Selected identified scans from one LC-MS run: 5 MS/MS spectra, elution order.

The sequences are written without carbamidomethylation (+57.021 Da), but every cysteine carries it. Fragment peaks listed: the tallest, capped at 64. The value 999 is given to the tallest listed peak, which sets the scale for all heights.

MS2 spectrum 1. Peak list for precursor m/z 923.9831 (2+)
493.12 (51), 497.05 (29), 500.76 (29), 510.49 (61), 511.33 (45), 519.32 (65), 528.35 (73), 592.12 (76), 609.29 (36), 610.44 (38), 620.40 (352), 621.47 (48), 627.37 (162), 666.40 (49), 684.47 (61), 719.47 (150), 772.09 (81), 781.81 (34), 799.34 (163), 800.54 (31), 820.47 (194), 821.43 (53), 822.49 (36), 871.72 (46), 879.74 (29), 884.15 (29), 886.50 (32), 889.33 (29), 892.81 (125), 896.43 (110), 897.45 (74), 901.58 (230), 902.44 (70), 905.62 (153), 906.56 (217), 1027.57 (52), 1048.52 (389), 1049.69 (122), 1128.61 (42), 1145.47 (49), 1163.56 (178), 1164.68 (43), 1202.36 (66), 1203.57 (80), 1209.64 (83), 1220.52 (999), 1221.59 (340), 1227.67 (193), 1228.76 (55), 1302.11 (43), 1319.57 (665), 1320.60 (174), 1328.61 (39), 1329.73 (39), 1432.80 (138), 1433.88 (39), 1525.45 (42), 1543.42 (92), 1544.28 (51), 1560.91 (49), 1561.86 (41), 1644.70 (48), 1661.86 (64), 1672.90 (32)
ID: GKTQIVGDDLTVTNTER (0.99)
Mass error: +4.6 ppm; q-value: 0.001; Order not shown by the fragments: G1-K2, D9-L10, N14-E16
Assignments:
b5-H2O: 510.49
y4: 519.32
b5: 528.35
b6-H2O: 609.29
b6-NH3: 610.44
y5: 620.40
y5 M+1: 621.47
b6: 627.37
b7-H2O: 666.40
b7: 684.47
y6: 719.47
y14-H2O²⁺: 772.09
b8: 799.34
b8 M+1: 800.54
y7: 820.47
y7 M+1: 821.43
b9-H2O: 896.43
b10: 1027.57
y9: 1048.52
y9 M+1: 1049.69
b11: 1128.61
y10-H2O: 1145.47
y10: 1163.56
y10 M+1: 1164.68
y11-NH3: 1203.57
b12-H2O: 1209.64
y11: 1220.52
y11 M+1: 1221.59
b12: 1227.67
b12 M+1: 1228.76
y12: 1319.57
y12 M+1: 1320.60
b13: 1328.61
b13 M+1: 1329.73
y13: 1432.80
y13 M+1: 1433.88
y14: 1560.91
y14 M+1: 1561.86
y15: 1661.86
b16: 1672.90

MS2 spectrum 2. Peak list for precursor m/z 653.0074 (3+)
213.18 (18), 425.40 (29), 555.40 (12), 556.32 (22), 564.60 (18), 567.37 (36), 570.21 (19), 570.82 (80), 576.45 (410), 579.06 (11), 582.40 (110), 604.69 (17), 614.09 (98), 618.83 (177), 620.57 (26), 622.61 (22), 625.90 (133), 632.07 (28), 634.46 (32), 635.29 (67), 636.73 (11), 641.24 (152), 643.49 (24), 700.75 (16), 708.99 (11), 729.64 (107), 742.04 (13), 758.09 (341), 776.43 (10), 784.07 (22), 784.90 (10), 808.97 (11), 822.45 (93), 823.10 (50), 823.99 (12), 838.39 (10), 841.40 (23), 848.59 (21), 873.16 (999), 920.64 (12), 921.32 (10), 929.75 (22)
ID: VLTEGGSCVLM[+15.9949]SHLGRPK (0.90)
Mass error: +4.2 ppm; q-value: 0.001; Order not shown by the fragments: G6-S12, H13-K18
Assignments:
y16-H2O³⁺: 576.45
b11²⁺ or y16³⁺: 582.40
y17-H2O³⁺: 614.09
b12²⁺: 625.90
y13²⁺: 729.64
y14²⁺: 758.09
y15²⁺: 822.45
b16-H2O²⁺: 848.59
y16²⁺: 873.16
y17²⁺: 929.75

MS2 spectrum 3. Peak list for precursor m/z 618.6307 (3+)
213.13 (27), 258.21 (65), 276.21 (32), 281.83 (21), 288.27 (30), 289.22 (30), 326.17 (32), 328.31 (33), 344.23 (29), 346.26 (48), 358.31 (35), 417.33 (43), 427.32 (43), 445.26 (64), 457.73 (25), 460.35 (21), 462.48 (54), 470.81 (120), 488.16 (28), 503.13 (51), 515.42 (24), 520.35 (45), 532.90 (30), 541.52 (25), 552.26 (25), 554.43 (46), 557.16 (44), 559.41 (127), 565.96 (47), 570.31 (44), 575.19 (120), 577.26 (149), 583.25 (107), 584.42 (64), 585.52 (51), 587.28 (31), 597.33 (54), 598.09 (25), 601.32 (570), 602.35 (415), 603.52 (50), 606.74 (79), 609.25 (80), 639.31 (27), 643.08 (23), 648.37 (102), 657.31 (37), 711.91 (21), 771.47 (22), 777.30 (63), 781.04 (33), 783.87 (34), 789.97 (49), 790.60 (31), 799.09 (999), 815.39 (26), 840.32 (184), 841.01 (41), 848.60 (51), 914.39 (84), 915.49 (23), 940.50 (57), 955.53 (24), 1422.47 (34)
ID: SAVPSGASTGVYEACELR (0.99)
Mass error: +4.2 ppm; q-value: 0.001; Order not shown by the fragments: S1-A2, P4-A7, T9-G10
Assignments:
b3: 258.21
y2: 288.27
y3: 417.33
b11²⁺: 457.73
y7²⁺: 470.81
y8²⁺: 520.35
b7-H2O: 552.26
y4-H2O: 559.41
b7: 570.31
y4: 577.26
y11²⁺: 643.08
y5: 648.37
b8: 657.31
y6: 777.30
b16²⁺: 783.87
y15²⁺: 799.09
b10: 815.39
b17²⁺: 840.32
y16²⁺: 848.60
b11: 914.39
b11 M+1: 915.49
y7: 940.50

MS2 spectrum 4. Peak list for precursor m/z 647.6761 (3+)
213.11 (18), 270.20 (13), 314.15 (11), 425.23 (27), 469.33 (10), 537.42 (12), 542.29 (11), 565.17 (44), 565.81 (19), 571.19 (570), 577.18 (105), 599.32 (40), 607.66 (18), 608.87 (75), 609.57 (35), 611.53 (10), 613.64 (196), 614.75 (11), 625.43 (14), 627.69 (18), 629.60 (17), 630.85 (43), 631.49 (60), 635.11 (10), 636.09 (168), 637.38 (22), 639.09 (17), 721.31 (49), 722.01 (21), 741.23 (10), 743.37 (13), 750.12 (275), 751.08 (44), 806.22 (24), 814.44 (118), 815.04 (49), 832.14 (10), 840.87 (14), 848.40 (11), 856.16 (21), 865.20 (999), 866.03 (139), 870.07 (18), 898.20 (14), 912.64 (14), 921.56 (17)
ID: VLTEGGSCVLMSHLGRPK (0.90)
Mass error: +4.8 ppm; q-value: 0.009; Order not shown by the fragments: V1-L2, G6-K18
Assignments:
b4-H2O: 425.23
b11-H2O²⁺: 565.17
y16-H2O³⁺: 571.19
y16³⁺: 577.18
y13²⁺: 721.31
y14²⁺: 750.12
y15²⁺: 814.44
y16-H2O²⁺: 856.16
y16²⁺: 865.20

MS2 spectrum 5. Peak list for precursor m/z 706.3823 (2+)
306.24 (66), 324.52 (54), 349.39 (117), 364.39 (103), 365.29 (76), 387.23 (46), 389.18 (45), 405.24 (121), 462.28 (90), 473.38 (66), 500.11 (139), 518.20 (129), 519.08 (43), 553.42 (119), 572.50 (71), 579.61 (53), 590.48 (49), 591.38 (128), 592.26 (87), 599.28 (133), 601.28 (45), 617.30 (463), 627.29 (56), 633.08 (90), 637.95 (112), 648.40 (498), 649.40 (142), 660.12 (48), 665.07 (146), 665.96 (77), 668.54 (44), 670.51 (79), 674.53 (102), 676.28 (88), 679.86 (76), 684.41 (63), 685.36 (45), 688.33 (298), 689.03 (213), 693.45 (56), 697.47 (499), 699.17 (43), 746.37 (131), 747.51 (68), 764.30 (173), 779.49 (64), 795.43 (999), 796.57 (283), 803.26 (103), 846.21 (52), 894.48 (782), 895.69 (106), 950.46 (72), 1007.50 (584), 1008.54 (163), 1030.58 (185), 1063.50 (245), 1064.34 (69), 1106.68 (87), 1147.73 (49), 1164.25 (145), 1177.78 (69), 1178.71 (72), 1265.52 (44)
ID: TGM[+15.9949]VLVFGEITTK (0.99)
Mass error: +5.1 ppm; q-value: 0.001; Order not shown by the fragments: T1-G2
Assignments:
b3: 306.24
y3: 349.39
b4-H2O: 387.23
b4: 405.24
y4: 462.28
b5-H2O: 500.11
b5: 518.20
b5 M+1: 519.08
y5: 591.38
b6-H2O: 599.28
b6: 617.30
y11²⁺: 627.29
y6: 648.40
y6 M+1: 649.40
precursor-H2O²⁺: 697.47
b7-H2O: 746.37
b7-H2O M+1: 747.51
b7: 764.30
y7: 795.43
y7 M+1: 796.57
b8-H2O: 803.26
y8: 894.48
b9: 950.46
y9: 1007.50
y9 M+1: 1008.54
b10: 1063.50
b10 M+1: 1064.34
y10: 1106.68
b12: 1265.52

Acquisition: The analysed material came from Trypanosoma brucei. Sample details: material: cell lysate; treatment: affinity pull-down with TbUMSBP2 bait; extract: high-salt eluate, SDS-PAGE gel band, tryptic digest. The peptides come from proteins digested with trypsin. Note that the data were acquired on LTQ Orbitrap with CID fragmentation. Fragment tolerance: 0.5 m/z.